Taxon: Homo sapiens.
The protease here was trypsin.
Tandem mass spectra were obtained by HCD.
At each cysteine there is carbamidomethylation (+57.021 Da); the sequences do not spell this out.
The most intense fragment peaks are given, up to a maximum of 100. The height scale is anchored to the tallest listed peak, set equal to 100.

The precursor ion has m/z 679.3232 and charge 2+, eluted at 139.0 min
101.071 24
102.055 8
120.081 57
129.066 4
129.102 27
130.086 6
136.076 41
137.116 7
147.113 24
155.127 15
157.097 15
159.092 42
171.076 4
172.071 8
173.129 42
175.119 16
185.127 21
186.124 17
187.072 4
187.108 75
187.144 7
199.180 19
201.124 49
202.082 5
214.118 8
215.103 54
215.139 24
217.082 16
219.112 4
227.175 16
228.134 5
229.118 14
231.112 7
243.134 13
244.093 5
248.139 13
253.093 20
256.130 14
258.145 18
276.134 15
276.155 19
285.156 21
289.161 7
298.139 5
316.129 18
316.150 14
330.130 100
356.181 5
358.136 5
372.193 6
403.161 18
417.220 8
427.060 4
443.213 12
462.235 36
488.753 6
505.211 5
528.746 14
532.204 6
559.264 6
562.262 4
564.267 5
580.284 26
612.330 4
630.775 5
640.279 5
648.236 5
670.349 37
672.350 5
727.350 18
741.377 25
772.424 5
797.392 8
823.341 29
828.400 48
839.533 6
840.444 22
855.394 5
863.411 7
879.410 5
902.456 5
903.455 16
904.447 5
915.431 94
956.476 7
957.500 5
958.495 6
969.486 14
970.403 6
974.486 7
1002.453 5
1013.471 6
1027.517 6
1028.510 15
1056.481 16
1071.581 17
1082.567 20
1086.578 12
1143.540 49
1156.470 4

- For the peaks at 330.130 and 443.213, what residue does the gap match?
  They sit 113.083 apart, and that matches leucine or isoleucine (L/I) (residue mass 113.084).

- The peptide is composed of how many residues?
  Length: 11 residues.

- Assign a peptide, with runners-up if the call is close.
  N(deam)VDLSTFYQNR (confident)

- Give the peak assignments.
  b3 (330.130), y7 (915.431), a2 (187.108), immonium F (120.081), b2 (215.103), y9 (1143.540), y6 (828.400), immonium Y (136.076), y4 (580.284), immonium Q (101.071), y5 (727.350), y1 (175.119), y8 (1028.510), int(DLS) (316.150), b4 (443.213), y3 (417.220), y2 (289.161), int(DLS-H2O) (298.139)

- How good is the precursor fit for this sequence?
  With a calculated m/z of 679.3228, the error comes to +0.6 ppm.

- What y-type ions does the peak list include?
  y1, y2, y3, y4, y5, y6, y7, y8 and y9.

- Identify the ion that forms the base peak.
  The peak at m/z 330.130 belongs to b3, i.e. the first 3 residues (NVD), charge 1+.